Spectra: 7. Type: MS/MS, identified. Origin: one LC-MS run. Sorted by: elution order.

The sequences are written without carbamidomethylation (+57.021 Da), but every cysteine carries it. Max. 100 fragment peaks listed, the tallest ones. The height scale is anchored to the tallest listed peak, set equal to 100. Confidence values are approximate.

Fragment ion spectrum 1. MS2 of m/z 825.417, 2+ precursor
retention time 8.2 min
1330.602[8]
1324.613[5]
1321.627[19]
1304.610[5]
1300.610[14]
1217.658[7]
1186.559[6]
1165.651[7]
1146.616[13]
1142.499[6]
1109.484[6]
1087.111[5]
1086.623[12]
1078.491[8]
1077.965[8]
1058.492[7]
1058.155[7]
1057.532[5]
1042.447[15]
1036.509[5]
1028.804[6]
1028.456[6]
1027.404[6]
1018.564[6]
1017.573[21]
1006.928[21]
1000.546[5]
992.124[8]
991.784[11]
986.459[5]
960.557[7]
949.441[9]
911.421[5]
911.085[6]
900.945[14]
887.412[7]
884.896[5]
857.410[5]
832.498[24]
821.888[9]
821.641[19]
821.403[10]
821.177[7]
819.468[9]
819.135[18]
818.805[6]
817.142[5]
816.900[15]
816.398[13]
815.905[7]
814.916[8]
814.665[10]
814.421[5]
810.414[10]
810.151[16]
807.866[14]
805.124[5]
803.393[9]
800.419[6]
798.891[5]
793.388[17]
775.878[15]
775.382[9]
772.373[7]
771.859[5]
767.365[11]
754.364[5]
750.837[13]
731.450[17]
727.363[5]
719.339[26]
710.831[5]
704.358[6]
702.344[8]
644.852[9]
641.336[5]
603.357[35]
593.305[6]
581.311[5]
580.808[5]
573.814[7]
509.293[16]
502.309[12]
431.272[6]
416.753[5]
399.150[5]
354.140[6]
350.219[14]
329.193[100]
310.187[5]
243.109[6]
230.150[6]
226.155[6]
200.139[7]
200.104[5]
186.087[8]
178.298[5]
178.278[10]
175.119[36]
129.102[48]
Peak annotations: 175.12 y1 +R; 329.19 y3 +PG; 800.42 y7; 1057.53 y9 +QE; 1186.56 y10 +E; 1300.61 y11 +N; 719.34 y12++ +H; 775.88 y13++ +L; 350.22 b3 +VLH; 593.31 b5 +NE; 1321.63 b11; 710.83 y12-NH3++; 767.37 y13-NH3++; 1304.61 b11-NH3; 816.90 precursor-NH3++
Candidate peptides:
#1 VLHNEQEVEKDPGR | confident, 99%
Explained intensity: 26%; Bonds covered: 8 of 13; Stretches of unproven order: Q6-E7, V8-D11, P12-G13

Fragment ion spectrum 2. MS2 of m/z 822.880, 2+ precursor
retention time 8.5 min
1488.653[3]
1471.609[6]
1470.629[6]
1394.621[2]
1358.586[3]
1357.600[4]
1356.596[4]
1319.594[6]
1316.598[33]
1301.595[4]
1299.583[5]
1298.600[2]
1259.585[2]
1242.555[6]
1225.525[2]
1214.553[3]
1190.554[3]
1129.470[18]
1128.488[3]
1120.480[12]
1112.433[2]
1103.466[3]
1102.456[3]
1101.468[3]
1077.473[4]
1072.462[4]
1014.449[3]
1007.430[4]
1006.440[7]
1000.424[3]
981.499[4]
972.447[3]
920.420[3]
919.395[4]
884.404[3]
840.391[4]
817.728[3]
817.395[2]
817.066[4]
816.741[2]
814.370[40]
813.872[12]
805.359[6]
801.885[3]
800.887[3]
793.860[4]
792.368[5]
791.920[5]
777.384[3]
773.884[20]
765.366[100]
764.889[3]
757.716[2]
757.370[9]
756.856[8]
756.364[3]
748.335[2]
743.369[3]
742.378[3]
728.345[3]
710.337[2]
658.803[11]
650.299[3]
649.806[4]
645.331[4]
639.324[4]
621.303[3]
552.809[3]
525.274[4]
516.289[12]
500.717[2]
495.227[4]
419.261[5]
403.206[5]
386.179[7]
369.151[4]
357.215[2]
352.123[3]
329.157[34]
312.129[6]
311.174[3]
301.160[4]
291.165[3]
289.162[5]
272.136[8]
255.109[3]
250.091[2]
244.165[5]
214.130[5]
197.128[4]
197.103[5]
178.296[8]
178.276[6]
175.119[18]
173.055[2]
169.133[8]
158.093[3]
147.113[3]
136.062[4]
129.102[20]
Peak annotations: 175.12 y1 +R; 289.16 y2 +N; 403.21 y3 +N; 516.29 y4 +I; 645.33 y5 +E; 805.36 y6 +C; 919.40 y7 +N; 1006.44 y8 +S; 1120.48 y9 +N; 1316.60 y11 +PV; 658.80 y11++; 765.37 y13++ +GR; 173.06 b2 +DG; 329.16 b3 +R; 525.27 b5 +PV; 639.32 b6 +N; 840.39 b8 +SN; 1000.42 b9 +C; 500.72 b9++; 1129.47 b10 +E; 1242.56 b11 +I; 1356.60 b12 +N; 1470.63 b13 +N; 158.09 y1-NH3; 272.14 y2-NH3; 386.18 y3-NH3; 1102.46 y9-H2O; 1103.47 y9-NH3; 1298.60 y11-H2O; 1299.58 y11-NH3; 649.81 y11-H2O++; 650.30 y11-NH3++; 728.35 y12-NH3++; 756.36 y13-H2O++; 756.86 y13-NH3++; 312.13 b3-NH3; 621.30 b6-H2O; 1112.43 b10-NH3; 1225.53 b11-NH3; 301.16 a3; 1101.47 a10; 1214.55 a11; 813.87 precursor-H2O++; 814.37 precursor-NH3++; 169.13 internal PV-CO; 197.13 internal PV; 214.13 internal GR; 311.17 internal PVN; 1357.60 b12 M+1
Candidate peptides:
#1 DGRPVNSNCEINNR | confident, 99%
Explained intensity: 67%; Bonds covered: 12 of 13; Stretches of unproven order: P4-V5

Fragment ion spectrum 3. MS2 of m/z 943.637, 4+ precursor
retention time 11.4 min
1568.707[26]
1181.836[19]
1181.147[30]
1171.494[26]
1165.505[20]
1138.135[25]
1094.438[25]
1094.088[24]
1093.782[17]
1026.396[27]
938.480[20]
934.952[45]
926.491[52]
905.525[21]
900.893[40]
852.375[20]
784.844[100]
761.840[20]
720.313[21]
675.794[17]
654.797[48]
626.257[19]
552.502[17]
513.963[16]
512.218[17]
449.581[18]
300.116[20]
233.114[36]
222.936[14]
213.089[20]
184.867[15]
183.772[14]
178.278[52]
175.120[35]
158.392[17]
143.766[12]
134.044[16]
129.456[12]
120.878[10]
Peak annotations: 134.04 y1 +D; 233.11 y2 +V; 852.38 y16++; 900.89 y17++ +P; 1165.51 y22++; 512.22 b5; 626.26 b6 +N; 1026.40 b10; 1093.78 b33+++
Candidate peptides:
#1 TGSEHNGPMDGQSGSETSPDPPKGSSQHTDSGEMEVD | probable, 90%
Explained intensity: 21%; Bonds covered: 9 of 36; Stretches of unproven order: T1-H5, G7-D10, G11-S15, E16-D20, P22-E33, M34-E35

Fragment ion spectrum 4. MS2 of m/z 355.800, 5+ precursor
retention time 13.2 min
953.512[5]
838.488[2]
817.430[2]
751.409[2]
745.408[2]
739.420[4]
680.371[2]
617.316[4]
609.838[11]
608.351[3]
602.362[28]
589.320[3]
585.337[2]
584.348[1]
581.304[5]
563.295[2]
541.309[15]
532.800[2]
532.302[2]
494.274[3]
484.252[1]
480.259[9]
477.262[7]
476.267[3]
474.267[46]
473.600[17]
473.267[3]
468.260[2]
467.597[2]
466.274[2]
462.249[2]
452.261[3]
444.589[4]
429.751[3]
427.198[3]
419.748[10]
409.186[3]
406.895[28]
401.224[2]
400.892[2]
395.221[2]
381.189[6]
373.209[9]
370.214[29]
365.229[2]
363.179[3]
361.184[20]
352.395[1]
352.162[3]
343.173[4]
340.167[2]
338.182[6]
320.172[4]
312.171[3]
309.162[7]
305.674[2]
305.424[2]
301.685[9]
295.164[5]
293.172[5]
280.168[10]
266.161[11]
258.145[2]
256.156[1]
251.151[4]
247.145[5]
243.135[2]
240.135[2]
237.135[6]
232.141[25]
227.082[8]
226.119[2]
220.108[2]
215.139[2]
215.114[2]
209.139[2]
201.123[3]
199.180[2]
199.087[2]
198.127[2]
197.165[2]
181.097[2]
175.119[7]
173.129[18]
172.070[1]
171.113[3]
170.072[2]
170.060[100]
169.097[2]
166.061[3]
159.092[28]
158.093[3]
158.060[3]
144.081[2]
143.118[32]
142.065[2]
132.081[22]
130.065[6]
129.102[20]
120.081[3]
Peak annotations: 175.12 y1 +R; 232.14 y2 +G; 361.18 y3 +E; 181.10 y3++; 474.27 y4 +I; 602.36 y5 +K; 301.69 y5++; 739.42 y6 +H; 370.21 y6++; 247.15 y6+++; 838.49 y7 +V; 419.75 y7++; 280.17 y7+++; 953.51 y8 +D; 477.26 y8++; 541.31 y9++ +K; 609.84 y10++ +H; 406.90 y10+++; 444.59 y11+++ +L; 473.60 y12+++ +S; 158.09 y1-NH3; 215.11 y2-NH3; 343.17 y3-H2O; 584.35 y5-H2O; 585.34 y5-NH3; 293.17 y5-NH3++; 468.26 y8-H2O++; 532.30 y9-H2O++; 532.80 y9-NH3++; 352.40 precursor-NH3^5; 143.12 internal GL-CO; 171.11 internal GL; 173.13 internal LS-CO; 201.12 internal LS; 209.14 internal VH-CO; 215.14 internal IE-CO; 237.14 internal VH; 240.14 internal GLS-H2O; 243.14 internal IE; 251.15 internal LH; 258.15 internal GLS; 266.16 internal HK; 320.17 internal SLH-H2O; 338.18 internal SLH; 352.16 internal DVH; 365.23 internal VHK; 381.19 internal HKD; 466.27 internal SLHK; 480.26 internal HKDV; 494.27 internal LHKD; 159.09 Imm-W
Candidate peptides:
#1 WGLSLHKDVHKIEGR | confident, 99%
Explained intensity: 63%; Bonds covered: 12 of 14; Stretches of unproven order: W1-L3

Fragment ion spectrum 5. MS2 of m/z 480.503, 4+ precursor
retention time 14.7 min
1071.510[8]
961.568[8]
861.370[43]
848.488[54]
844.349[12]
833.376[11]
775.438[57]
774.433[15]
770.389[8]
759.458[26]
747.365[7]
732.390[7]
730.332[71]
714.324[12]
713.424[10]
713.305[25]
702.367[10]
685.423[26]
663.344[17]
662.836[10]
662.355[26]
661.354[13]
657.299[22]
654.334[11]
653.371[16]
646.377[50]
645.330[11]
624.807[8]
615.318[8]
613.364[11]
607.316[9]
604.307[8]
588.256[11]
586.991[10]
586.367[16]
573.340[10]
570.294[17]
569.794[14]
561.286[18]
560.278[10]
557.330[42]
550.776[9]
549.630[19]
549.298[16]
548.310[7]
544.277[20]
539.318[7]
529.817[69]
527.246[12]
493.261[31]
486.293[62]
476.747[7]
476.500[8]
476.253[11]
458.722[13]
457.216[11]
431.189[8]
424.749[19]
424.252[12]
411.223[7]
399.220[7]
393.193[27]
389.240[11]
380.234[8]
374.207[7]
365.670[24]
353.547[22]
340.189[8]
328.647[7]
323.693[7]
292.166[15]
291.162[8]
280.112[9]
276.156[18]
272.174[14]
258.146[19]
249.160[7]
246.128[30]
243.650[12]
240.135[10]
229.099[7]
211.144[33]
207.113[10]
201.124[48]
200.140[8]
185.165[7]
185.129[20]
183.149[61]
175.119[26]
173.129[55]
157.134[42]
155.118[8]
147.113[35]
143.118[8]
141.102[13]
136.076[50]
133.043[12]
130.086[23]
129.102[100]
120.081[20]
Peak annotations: 147.11 y1 +K; 276.16 y2 +E; 389.24 y3 +L; 486.29 y4 +P; 243.65 y4++; 557.33 y5 +A; 685.42 y6 +K; 848.49 y7 +Y; 424.75 y7++; 961.57 y8 +I; 529.82 y9++ +P; 353.55 y9+++; 549.30 y14+++; 586.99 y15+++ +I; 730.33 b6; 365.67 b6++; 861.37 b7 +M; 431.19 b7++; 1071.51 b9 +PI; 129.10 y1-H2O; 130.09 y1-NH3; 258.15 y2-H2O; 539.32 y5-H2O; 328.65 b5-NH3++; 713.31 b6-NH3; 844.35 b7-NH3; 133.04 a1; 246.13 a2; 833.38 a7; 340.19 internal PLE; 374.21 internal PIY; 411.22 internal APLE; 457.22 internal RNEG; 573.34 internal PIYKA; 136.08 Imm-Y; 549.63 y14+++ M+1
Candidate peptides:
#1 CIRNEGMPIYKAPLEK | confident, 99%
Explained intensity: 46%; Bonds covered: 12 of 15; Stretches of unproven order: R3-G6

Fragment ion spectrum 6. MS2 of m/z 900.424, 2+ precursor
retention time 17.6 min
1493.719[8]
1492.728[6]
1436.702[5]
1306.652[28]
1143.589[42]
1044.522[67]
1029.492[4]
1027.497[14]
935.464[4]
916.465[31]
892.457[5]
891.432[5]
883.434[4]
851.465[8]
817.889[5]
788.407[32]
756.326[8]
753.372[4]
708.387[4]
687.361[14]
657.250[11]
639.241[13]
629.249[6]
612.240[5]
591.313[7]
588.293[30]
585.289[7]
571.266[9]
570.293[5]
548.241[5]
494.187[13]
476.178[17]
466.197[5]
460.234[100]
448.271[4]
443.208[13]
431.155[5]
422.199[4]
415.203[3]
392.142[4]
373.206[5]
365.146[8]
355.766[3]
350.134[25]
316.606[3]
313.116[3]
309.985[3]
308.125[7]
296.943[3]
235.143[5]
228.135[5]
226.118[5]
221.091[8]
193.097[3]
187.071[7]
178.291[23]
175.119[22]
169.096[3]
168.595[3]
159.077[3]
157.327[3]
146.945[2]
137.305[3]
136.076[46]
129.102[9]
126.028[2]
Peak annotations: 175.12 y1 +R; 460.23 y4 +PGM; 588.29 y5 +Q; 687.36 y6 +V; 788.41 y7 +T; 916.47 y8 +Q; 1044.52 y9 +Q; 1143.59 y10 +V; 1306.65 y11 +Y; 1492.73 y13 +GE; 308.13 b3 +SGY; 365.15 b4 +G; 494.19 b5 +E; 657.25 b6 +Y; 756.33 b7 +V; 443.21 y4-NH3; 571.27 y5-NH3; 1027.50 y9-NH3; 476.18 b5-H2O; 639.24 b6-H2O; 466.20 a5; 891.43 precursor-H2O++; 159.08 internal GE-CO; 187.07 internal GE; 193.10 internal GY-CO; 221.09 internal GY; 226.12 internal QP; 228.14 internal VQ; 350.13 internal YGE; 136.08 Imm-Y; 1493.72 y13 M+1
Candidate peptides:
#1 SGYGEYVQQTVQPGMR | confident, 99%
Explained intensity: 78%; Bonds covered: 11 of 15; Stretches of unproven order: S1-Y3, P13-M15

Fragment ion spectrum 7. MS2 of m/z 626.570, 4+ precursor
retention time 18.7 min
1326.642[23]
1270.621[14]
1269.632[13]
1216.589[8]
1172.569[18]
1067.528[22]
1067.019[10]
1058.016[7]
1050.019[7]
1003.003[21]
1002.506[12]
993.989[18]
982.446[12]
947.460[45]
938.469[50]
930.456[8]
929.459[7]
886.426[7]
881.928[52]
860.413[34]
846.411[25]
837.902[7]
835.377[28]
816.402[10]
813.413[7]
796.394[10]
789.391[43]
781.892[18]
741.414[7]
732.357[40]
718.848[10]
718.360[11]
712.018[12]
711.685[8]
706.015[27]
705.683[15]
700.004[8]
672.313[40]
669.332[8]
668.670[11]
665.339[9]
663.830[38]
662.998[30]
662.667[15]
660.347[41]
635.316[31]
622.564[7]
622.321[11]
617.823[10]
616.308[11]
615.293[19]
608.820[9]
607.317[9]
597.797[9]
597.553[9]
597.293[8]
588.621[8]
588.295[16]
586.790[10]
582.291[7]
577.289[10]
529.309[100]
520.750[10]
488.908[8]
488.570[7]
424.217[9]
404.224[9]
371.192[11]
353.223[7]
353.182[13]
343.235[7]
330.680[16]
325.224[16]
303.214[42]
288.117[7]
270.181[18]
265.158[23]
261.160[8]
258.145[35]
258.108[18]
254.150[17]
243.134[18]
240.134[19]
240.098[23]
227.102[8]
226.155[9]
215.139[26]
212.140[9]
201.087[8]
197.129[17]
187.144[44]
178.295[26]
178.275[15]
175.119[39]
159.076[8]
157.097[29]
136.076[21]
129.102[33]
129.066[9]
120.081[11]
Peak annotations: 175.12 y1 +R; 303.21 y2 +K; 529.31 y4 +PE; 265.16 y4++; 660.35 y5 +M; 330.68 y5++; 789.39 y6 +E; 947.46 y8 +SA; 1172.57 y10 +PQ; 586.79 y10++; 1269.63 y11 +P; 635.32 y11++; 1326.64 y12 +G; 663.83 y12++; 732.36 y13++ +H; 488.57 y13+++; 781.89 y14++ +V; 846.41 y15++ +E; 881.93 y16++ +A; 588.30 y16+++; 938.47 y17++ +L; 1002.51 y18++ +Q; 668.67 y18+++; 1067.02 y19++ +E; 711.69 y19+++; 157.10 b2 +VG; 258.15 b3 +T; 741.41 b7; 617.82 b12++; 929.46 y8-H2O; 837.90 y15-NH3++; 993.99 y18-NH3++; 1058.02 y19-H2O++; 240.13 b3-H2O; 353.22 b4-H2O; 608.82 b12-H2O++; 813.41 b16-H2O++; 129.10 a2; 622.32 precursor-NH3++++; 159.08 internal GT; 187.14 internal TL-CO; 197.13 internal TL-H2O; 201.09 internal AE; 215.14 internal TL; 227.10 internal PE; 240.10 internal EQ-H2O; 243.13 internal LE; 258.11 internal EQ; 288.12 internal SAE; 353.18 internal LEQ-H2O; 371.19 internal LEQ; 488.91 y13+++ M+1; 712.02 y19+++ M+1; 930.46 y8-H2O M+1; 1003.00 y18++ M+1; 1067.53 y19++ M+1
Candidate peptides:
#1 VGTLEQLAEVHGPPQSAEMPEKR | confident, 99%
Explained intensity: 67%; Bonds covered: 18 of 22; Stretches of unproven order: V1-G2, P14-Q15, S16-A17, P20-E21
Probably co-isolated: GVLFYGPPGCGK (2+, m/z 626.31): 270.18 b3; 615.29 y6; 672.31 y7; 835.38 y8; 982.45 y9

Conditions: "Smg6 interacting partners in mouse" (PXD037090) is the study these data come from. The origin of the sample is Mus musculus. The protease used was trypsin. Spectra were acquired by HCD fragmentation; the instrument was LTQ Orbitrap Elite.